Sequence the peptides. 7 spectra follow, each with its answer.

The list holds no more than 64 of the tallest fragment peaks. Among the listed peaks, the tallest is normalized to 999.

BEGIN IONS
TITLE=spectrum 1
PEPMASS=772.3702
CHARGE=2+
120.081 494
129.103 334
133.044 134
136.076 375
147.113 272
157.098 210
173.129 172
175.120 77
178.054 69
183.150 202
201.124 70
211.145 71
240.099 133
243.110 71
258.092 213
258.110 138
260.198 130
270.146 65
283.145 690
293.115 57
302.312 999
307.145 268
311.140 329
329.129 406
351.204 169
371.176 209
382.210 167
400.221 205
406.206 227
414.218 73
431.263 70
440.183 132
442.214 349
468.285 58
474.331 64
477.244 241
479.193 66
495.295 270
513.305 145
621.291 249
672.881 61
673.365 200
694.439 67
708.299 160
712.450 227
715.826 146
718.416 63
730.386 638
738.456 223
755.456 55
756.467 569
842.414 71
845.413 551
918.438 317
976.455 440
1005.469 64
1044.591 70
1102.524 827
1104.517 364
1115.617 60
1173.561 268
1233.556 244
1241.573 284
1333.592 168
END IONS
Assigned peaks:
- y10, 1102.524
- internal-PC(+57.02)A, 329.129
- b4, 442.214
- y1-H2O, 129.103
- y8, 918.438
- y1, 147.113
- y2, 307.145
- y11, 1173.561
- b3, 371.176
- internal-ITQG, 400.221
- a2, 183.150
- y12, 1333.592
- y6, 708.299
- y13++, 715.826
- C(cam) immonium, 133.044
- a4, 414.218
- b2, 211.145
- y4, 479.193
- y9, 1005.469
Match: LPC(+57.02)APSPITQGDC(+57.02)K
Estimated probability: 99%

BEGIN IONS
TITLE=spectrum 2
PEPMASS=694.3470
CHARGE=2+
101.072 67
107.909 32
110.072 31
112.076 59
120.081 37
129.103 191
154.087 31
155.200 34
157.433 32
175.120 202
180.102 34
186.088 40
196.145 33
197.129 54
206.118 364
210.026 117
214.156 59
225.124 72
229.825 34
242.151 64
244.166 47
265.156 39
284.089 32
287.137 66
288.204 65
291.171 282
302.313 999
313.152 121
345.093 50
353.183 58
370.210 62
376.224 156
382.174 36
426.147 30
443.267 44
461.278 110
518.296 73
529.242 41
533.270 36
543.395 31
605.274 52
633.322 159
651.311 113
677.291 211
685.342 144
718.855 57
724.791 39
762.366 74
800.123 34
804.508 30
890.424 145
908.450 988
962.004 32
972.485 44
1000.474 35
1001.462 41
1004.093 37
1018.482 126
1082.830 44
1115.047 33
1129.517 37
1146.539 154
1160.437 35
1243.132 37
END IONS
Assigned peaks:
- y1, 175.120
- y5, 633.322
- y9, 1146.539
- y7, 890.424
- prec-H2O++, 685.342
- y8, 1018.482
- y6, 762.366
- y4, 518.296
- b2-NH3, 225.124
- a1, 101.072
- y2, 288.204
- b2, 242.151
- b3, 370.210
- a2, 214.156
- b3-NH3, 353.183
- y8-NH3, 1001.462
- y9-NH3, 1129.517
- y8-H2O, 1000.474
Match: QLQQQEDTEIR
Estimated probability: 99%

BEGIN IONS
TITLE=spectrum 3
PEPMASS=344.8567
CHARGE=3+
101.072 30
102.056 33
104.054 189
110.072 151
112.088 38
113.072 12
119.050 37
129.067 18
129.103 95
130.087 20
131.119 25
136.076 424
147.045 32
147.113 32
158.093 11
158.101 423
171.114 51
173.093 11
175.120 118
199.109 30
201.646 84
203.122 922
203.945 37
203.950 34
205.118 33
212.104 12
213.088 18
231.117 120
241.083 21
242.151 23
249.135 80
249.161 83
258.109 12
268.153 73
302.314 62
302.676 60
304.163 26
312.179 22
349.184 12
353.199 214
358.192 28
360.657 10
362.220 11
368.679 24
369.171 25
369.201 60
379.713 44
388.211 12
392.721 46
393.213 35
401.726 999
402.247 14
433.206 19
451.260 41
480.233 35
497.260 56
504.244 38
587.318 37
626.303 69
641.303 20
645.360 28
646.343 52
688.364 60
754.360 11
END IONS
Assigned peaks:
- y7++, 401.726
- a2, 203.122
- y6++, 353.199
- M immonium, 104.054
- b2, 231.117
- y1, 175.120
- y3++, 201.646
- y7+++, 268.153
- y5++, 302.676
- y6-NH3, 688.364
- internal-PT-CO, 171.114
- y7-H2O++, 392.721
- y8++, 451.260
- R-NH3 immonium, 112.088
- y5-NH3, 587.318
- y7-NH3++, 393.213
- internal-PT, 199.109
- y1-NH3, 158.093
Match: MVPTSDVKR
Estimated probability: 99%

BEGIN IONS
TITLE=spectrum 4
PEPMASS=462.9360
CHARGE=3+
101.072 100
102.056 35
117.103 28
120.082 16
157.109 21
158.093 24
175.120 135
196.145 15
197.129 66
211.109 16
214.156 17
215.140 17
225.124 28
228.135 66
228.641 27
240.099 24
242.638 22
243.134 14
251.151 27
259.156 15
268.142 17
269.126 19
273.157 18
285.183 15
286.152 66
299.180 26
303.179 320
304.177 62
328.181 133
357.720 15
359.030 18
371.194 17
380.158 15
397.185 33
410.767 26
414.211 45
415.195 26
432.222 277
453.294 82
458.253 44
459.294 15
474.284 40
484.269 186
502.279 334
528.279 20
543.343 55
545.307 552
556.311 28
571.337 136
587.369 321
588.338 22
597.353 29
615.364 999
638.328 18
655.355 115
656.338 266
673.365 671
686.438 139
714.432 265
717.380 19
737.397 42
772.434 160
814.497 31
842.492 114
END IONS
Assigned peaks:
- b5, 615.364
- y5, 673.365
- y4, 545.307
- b4, 502.279
- a5, 587.369
- y2, 303.179
- y3, 432.222
- y5-NH3, 656.338
- b6, 714.432
- b4-H2O, 484.269
- y6, 772.434
- a6, 686.438
- y1, 175.120
- y5-H2O++, 328.181
- y5-H2O, 655.355
- b7, 842.492
- Q immonium, 101.072
- internal-VQ, 228.135
- internal-TL-H2O, 197.129
- y2-NH3, 286.152
- b2, 304.177
- y3-H2O, 414.211
- a4, 474.284
- E immonium, 102.056
- a7, 814.497
- b5-H2O, 597.353
- internal-LE-H2O, 225.124
- b5-H2O++, 299.180
- y3-NH3, 415.195
- y1-NH3, 158.093
- b4-H2O++, 242.638
- y1-H2O, 157.109
- y4-NH3, 528.279
- y4++, 273.157
- internal-QLE, 371.194
- internal-TL, 215.140
- F immonium, 120.082
- b6++, 357.720
- internal-LE, 243.134
Match: RFPTLVQLEQR
Estimated probability: 99%

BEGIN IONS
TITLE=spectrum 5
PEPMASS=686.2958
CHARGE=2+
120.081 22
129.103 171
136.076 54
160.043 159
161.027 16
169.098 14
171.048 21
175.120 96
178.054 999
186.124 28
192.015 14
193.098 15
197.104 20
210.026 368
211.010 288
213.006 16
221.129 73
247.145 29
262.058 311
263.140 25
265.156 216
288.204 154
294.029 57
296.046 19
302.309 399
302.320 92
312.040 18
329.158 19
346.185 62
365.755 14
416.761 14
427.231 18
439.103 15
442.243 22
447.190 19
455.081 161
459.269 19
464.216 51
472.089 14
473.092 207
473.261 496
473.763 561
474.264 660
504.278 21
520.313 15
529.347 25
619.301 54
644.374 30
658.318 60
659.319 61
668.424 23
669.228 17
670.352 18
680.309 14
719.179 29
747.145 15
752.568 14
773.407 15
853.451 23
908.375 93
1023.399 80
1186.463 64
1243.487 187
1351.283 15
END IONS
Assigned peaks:
- y11, 1243.487
- y1, 175.120
- y8, 908.375
- y9, 1023.399
- y10, 1186.463
- y4, 346.185
- Y immonium, 136.076
- y6, 619.301
- b4, 464.216
- b2, 186.124
- y5-NH3, 442.243
- y4-NH3, 329.158
- y5, 459.269
- b4-NH3, 447.190
- b2-NH3, 169.098
Match: KGYDC(+57.02)EC(+57.02)LGGGR
Estimated probability: 90%

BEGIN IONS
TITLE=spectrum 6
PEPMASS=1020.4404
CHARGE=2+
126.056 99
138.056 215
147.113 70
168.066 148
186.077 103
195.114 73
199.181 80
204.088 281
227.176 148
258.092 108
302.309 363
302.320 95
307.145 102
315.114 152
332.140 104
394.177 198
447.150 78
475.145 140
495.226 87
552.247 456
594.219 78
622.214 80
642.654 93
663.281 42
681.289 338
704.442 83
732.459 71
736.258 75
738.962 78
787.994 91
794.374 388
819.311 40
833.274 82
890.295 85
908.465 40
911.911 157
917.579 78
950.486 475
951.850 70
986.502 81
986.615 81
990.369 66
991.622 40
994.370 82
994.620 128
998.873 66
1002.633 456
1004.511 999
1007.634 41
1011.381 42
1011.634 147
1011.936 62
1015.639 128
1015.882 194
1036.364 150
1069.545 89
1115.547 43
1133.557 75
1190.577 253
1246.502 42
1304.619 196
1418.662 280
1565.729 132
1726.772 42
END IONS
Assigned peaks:
- y9, 1004.511
- y5, 552.247
- y7, 794.374
- y6, 681.289
- y13, 1418.662
- y11, 1190.577
- y3, 394.177
- y12, 1304.619
- y16++, 911.911
- b3, 315.114
- b9, 1036.364
- internal-IL, 227.176
- b4, 475.145
- y14, 1565.729
- internal-PC(+57.02), 258.092
- y2, 307.145
- y4, 495.226
- b8-NH3, 890.295
- b7-NH3, 833.274
- y9-H2O, 986.502
- b5, 622.214
- internal-IL-CO, 199.181
- a4, 447.150
- a5, 594.219
- b6, 736.258
- y10, 1133.557
- y1, 147.113
- y10-H2O, 1115.547
- b11, 1246.502
- y6-H2O, 663.281
Match: C(+57.02)GPC(+57.02)FNNGEPILEGTSC(+57.02)K
Estimated probability: 99%

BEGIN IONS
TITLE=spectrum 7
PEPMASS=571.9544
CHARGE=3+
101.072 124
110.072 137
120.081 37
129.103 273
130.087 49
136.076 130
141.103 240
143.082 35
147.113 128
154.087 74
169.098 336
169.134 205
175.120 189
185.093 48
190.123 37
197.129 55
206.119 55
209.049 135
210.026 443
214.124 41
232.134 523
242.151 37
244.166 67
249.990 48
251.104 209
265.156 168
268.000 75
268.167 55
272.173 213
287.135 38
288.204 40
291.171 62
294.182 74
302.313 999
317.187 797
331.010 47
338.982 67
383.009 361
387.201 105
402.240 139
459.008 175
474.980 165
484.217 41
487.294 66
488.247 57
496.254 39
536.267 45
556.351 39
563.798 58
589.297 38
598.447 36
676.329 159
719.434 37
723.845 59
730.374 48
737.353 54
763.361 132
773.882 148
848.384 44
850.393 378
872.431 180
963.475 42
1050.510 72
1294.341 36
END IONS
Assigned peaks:
- y8, 850.393
- b2, 169.098
- a2, 141.103
- y1, 175.120
- y6, 676.329
- H immonium, 110.072
- y7, 763.361
- y3, 387.201
- y10, 1050.510
- y14++, 723.845
- y4, 488.247
- b3, 268.167
- y9, 963.475
- y5, 589.297
Match: APVASTHSISSSTTPDR
Estimated probability: 99%

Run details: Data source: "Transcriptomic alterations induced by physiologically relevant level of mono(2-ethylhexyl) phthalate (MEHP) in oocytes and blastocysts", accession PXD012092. Organism: Bos taurus. Sample conditions: material: in vitro matured oocytes (pool of 200). The peptides come from proteins digested with trypsin. Spectrometer: Q Exactive.